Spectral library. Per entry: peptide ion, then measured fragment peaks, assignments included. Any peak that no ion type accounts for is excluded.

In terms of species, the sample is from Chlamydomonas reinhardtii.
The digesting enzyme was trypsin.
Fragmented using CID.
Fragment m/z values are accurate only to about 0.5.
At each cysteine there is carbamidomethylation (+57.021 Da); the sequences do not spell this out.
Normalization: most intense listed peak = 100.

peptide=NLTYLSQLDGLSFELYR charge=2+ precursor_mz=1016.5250
	1703.84[16] = y14
	1540.85[27] = y13
	1428.79[32] = y12 iso1
	1427.73[66] = y12
	1340.72[25] = y11
	1219.79[20] = b11 iso1
	1218.77[48] = b11
	1213.76[27] = y10 iso1
	1212.73[56] = y10
	1201.70[23] = b11-NH3
	1200.69[23] = b11-H2O
	1105.70[18] = b10
	1100.61[33] = y9 iso1
	1099.66[70] = y9
	1048.65[21] = b9
	985.58[25] = y8 iso1
	984.69[66] = y8
	933.61[29] = b8
	927.59[16] = y7
	852.61[18] = y14++
	815.55[27] = y6 iso1
	814.51[100] = y6
	727.56[27] = y5
	580.34[18] = y4
Reliability: high

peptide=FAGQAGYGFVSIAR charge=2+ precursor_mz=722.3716
	1225.66[9] = y12
	1041.55[25] = y10 iso1
	1040.56[65] = y10
	999.50[8] = b10 iso1
	998.48[15] = b10
	980.49[6] = b10-H2O
	970.55[38] = y9 iso1
	969.58[100] = y9
	913.53[10] = y8 iso1
	912.54[34] = y8
	899.46[6] = b9
	881.38[5] = b9-H2O
	750.44[20] = y7 iso1
	749.46[80] = y7
	734.33[5] = b8-H2O
	713.14[31] = precursor-H2O++
	696.47[7] = b7 iso1
	695.35[23] = b7
	693.49[5] = y6 iso1
	692.49[18] = y6
	679.36[5] = b7-NH3 iso1
	678.33[16] = b7-NH3
	677.33[9] = b7-H2O
	613.44[18] = y12++
	545.41[20] = y5
	532.33[7] = b6
	515.22[6] = b6-NH3
	475.24[15] = b5
	458.24[11] = b5-NH3
	446.34[31] = y4
	404.22[10] = b4
	359.26[8] = y3
Reliability: high

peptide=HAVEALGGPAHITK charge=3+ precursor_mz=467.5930
	781.39[14] = y8 iso1
	780.42[32] = y8
	666.39[21] = y6
	621.34[16] = b6
	603.30[17] = b6-H2O
	597.03[14] = y12++
	520.91[14] = b11++
	509.30[13] = b5 iso1
	508.29[40] = b5
	452.32[100] = b10++
	447.31[16] = y9++
	437.35[11] = b4
	390.96[40] = y8++
	362.46[19] = y7++
Reliability: high